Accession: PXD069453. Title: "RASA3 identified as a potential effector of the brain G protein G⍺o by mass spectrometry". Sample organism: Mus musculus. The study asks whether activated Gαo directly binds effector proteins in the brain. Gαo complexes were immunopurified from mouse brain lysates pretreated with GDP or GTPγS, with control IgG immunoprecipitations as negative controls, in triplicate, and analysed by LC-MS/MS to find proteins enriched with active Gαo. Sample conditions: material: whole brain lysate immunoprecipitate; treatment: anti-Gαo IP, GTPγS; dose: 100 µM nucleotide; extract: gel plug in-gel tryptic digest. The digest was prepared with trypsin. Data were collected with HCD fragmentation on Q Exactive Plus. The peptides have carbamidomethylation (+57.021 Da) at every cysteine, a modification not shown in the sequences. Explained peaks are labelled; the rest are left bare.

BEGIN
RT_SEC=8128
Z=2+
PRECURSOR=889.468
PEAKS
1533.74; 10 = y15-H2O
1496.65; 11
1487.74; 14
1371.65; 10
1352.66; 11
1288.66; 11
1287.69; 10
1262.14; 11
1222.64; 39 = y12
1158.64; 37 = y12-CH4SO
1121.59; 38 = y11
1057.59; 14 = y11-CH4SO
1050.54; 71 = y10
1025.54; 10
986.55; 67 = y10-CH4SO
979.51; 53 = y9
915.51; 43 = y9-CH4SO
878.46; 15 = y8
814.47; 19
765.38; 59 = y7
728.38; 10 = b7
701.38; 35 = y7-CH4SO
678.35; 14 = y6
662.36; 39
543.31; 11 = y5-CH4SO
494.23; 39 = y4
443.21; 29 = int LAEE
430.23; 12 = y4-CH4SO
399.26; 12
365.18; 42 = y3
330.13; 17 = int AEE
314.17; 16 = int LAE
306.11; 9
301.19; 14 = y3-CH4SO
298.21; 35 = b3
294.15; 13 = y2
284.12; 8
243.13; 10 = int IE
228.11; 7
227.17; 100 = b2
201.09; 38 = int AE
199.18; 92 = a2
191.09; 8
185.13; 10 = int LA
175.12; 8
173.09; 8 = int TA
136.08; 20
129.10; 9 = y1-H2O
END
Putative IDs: {"LLAEETAATISAIEAM[Oxidation]K": "confident"}
Molecular formula: C76H132N18O28S; Calculated monoisotopic mass: 1776.9179 Da; Share of listed intensity explained: 82%; Bond coverage: 12 of 16; Precursor neutral mass: 1776.921 Da; Order not fixed by the main ion series: A12-I13, M16-K17